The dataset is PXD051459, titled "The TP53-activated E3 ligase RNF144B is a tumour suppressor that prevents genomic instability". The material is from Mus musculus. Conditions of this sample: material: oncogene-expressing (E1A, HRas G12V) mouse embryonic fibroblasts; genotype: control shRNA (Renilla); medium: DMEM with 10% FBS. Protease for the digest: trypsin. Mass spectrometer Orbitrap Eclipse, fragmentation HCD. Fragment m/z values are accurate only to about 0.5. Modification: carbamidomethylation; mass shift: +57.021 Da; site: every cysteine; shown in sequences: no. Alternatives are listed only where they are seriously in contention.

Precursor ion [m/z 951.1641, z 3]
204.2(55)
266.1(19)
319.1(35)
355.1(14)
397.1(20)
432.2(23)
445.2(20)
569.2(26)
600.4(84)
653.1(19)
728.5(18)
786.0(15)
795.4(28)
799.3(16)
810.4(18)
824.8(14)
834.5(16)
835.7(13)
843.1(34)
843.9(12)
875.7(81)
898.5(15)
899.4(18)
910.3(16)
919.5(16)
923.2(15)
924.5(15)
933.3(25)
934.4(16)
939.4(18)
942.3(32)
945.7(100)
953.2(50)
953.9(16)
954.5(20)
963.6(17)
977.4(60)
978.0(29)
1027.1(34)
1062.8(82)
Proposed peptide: RVSPEPELQLRPYQMEVAQPALDGK
Match confidence: 90%
Chemical formula: C125H203N35O39S
Theoretical neutral mass: 2850.4698 Da
Mass error: +0.2 ppm
Explained intensity: 46%
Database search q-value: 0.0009
Assignments:
y2 204.2
y3 319.1
y4 432.2
b5 569.2
y6 600.4
y7 728.5
b7 795.4
y8 799.3
y15-H2O++ 843.1
y9 898.5
y24+++ or y16-H2O++ 899.4
y17-H2O++ 963.6
b16++ 977.4
b17++ 1027.1
b18++ 1062.8